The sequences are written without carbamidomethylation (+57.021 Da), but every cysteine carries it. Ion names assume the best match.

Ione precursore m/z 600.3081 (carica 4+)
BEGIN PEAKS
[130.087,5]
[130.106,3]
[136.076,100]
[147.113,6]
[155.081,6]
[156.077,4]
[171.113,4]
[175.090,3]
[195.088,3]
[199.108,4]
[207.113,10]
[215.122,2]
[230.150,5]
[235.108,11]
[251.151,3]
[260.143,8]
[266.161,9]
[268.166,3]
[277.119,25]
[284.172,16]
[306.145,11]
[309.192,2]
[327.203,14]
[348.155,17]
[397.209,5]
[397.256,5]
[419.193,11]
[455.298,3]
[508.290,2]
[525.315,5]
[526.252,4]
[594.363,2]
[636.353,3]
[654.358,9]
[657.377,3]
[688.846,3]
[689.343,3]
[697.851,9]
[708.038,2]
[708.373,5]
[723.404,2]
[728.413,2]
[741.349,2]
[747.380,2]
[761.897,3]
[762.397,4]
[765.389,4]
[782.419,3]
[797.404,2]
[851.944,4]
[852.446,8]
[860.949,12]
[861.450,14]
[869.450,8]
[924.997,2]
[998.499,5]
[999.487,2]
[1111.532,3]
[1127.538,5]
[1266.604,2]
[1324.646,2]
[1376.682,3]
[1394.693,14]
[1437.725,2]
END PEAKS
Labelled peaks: {"y1": 147.113, "y2": 284.172, "y3": 397.256, "y4": 525.315, "y5": 654.358, "y6": 782.419, "y7": 869.450, "y8": 998.499, "y9": 1127.538, "y12": 1394.693, "y12(2+)": 697.851, "y13(2+)": 761.897, "y15(2+)": 860.949, "y16(2+)": 924.997, "y19(3+)": 708.038, "y20(3+)": 762.397, "b2": 277.119, "b3": 348.155, "b4": 419.193, "b14(2+)": 765.389, "y1-NH3": 130.087, "y2-H2O": 266.161, "y4-NH3": 508.290, "y12-H2O": 1376.682, "y12-H2O(2+)": 688.846, "y12-NH3(2+)": 689.343, "y15-H2O(2+)": 851.944, "internal PG": 155.081, "internal GL": 171.113, "internal PT": 199.108, "internal YA-CO": 207.113, "internal TK": 230.150, "internal YA": 235.108, "internal IH": 251.151, "internal MK": 260.143, "internal PGL": 268.166, "internal YAA": 306.145, "internal KPT-H2O": 309.192, "internal KPT": 327.203, "internal PGLE": 397.209, "internal KPTK": 455.298, "internal PGLEE": 526.252, "internal PTKPGL": 594.363, "Imm-Y": 136.076, "y19(3+)+i": 708.373, "y15(2+)+i": 861.450}
Plausible peptides: {"(+42.01)-AYAAMKPTKPGLEESQEQIHK": "99%"}
Elemental formula: C105H168N28O34S | Calculated monoisotopic mass: 2397.1998 Da | Explained intensity: 89% | Bonds covered: 17 of 20 | Protein: 40S ribosomal protein S20-2 (KK1_046906, A0A151QQ46) | Protein positions: 2-22 | Order not fixed by the main ion series: P7-T8, P10-L12

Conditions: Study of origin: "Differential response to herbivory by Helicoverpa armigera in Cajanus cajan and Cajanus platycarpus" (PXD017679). Sample species: Cajanus cajan. Leaf protein extraction, FASP digestion with trypsin, C18 stage-tip cleanup, LC-MS/MS on Q Exactive HF. Experimental condition: material: leaf. Enzyme: trypsin. The mass spectrometer was Q Exactive HF.